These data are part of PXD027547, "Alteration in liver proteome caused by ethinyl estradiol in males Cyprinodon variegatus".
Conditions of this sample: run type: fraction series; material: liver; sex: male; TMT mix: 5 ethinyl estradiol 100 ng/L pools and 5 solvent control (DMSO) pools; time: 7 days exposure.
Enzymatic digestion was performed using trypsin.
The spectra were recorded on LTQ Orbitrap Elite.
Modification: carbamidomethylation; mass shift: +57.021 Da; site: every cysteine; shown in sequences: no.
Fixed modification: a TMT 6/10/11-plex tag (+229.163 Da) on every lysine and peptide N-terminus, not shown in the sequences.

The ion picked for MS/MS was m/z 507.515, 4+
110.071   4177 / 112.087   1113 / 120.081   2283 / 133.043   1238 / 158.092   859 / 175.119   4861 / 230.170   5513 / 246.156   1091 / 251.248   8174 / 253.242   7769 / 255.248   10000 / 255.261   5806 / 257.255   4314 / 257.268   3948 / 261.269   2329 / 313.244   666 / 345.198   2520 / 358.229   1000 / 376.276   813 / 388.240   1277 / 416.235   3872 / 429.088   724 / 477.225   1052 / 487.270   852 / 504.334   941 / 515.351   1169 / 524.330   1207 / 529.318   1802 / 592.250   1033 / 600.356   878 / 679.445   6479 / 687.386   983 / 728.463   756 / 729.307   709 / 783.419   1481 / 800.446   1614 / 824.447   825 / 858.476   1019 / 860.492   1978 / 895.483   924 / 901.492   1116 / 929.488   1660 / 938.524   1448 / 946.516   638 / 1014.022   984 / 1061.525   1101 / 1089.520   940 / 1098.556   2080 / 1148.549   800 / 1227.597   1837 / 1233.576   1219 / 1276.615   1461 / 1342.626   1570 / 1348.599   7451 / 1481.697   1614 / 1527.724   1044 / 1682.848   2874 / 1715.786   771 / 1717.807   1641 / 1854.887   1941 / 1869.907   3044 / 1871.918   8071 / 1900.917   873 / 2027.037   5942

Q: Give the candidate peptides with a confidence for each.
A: DAIRDECSGDFKR (0.99)

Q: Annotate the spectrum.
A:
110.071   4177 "unknown" / 112.087   1113 "immonium R-NH3" / 120.081   2283 "immonium F" / 133.043   1238 "immonium C(cam)" / 158.092   859 "y1-NH3" / 175.119   4861 "y1" / 230.170   5513 "tag ion" / 246.156   1091 "unknown" / 251.248   8174 "unknown" / 253.242   7769 "unknown" / 255.248   10000 "unknown" / 255.261   5806 "unknown" / 257.255   4314 "unknown" / 257.268   3948 "unknown" / 261.269   2329 "unknown" / 313.244   666 "unknown" / 345.198   2520 "b1" / 358.229   1000 "unknown" / 376.276   813 "unknown" / 388.240   1277 "a2" / 416.235   3872 "b2" / 429.088   724 "unknown" / 477.225   1052 "unknown" / 487.270   852 "unknown" / 504.334   941 "unknown" / 515.351   1169 "y2-NH3" / 524.330   1207 "unknown" / 529.318   1802 "b3" / 592.250   1033 "unknown" / 600.356   878 "unknown" / 679.445   6479 "y3" / 687.386   983 "unknown" / 728.463   756 "unknown" / 729.307   709 "unknown" / 783.419   1481 "b5-NH3" / 800.446   1614 "b5" / 824.447   825 "unknown" / 858.476   1019 "unknown" / 860.492   1978 "unknown" / 895.483   924 "unknown" / 901.492   1116 "a6" / 929.488   1660 "b6" / 938.524   1448 "y6" / 946.516   638 "unknown" / 1014.022   984 "precursor(2+)" / 1061.525   1101 "a7" / 1089.520   940 "b7" / 1098.556   2080 "y7" / 1148.549   800 "unknown" / 1227.597   1837 "y8" / 1233.576   1219 "b9" / 1276.615   1461 "unknown" / 1342.626   1570 "y9" / 1348.599   7451 "b10" / 1481.697   1614 "y10-NH3" / 1527.724   1044 "unknown" / 1682.848   2874 "y12" / 1715.786   771 "unknown" / 1717.807   1641 "unknown" / 1854.887   1941 "unknown" / 1869.907   3044 "unknown" / 1871.918   8071 "unknown" / 1900.917   873 "unknown" / 2027.037   5942 "precursor"

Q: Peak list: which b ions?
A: b1, b2, b3, b5, b6, b7, b9 and b10.

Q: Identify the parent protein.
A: Annexin (A0A3Q2CQ09), residues 297 to 309.

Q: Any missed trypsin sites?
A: 2: after R4 and K12.